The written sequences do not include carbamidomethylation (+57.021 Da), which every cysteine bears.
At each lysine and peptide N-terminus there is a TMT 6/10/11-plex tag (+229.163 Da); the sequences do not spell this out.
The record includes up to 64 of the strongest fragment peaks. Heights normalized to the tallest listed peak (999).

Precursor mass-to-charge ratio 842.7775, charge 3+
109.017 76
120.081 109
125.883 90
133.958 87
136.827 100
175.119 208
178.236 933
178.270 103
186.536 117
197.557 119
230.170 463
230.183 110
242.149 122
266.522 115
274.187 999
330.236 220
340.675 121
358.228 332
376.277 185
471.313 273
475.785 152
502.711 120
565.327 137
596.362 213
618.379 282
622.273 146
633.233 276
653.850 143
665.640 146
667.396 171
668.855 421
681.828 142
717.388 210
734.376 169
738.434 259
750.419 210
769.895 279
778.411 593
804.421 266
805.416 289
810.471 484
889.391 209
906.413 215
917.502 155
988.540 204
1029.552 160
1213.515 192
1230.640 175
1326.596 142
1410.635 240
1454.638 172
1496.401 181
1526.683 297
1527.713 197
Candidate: RPAGPLEPSSDMAALSPLTSSGR
Estimated confidence: 90%
Modifications: only the fixed ones; Elemental formula: C104[13C]4H181N30[15N]O36S; Precursor error: -0.2 ppm; Share of listed intensity explained: 22%; Backbone bonds with an ion: 8 of 22; Neutral mass: 2525.311 Da
Assignments: 175.119 is y(1) | 717.388 is y(7) | 804.421 is y(8) | 917.502 is y(9) | 988.540 is y(10) | 475.785 is b(7)^2 | 668.855 is b(11)^2 | 734.376 is b(12)^2 | 769.895 is b(13)^2 | 805.416 is b(14)^2 | 230.170 is whole tag

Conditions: Organism(s): Felis catus. Conditions of this sample: material: kidney medulla. Proteins were cut into peptides with trypsin. The instrument used was Orbitrap Fusion Lumos.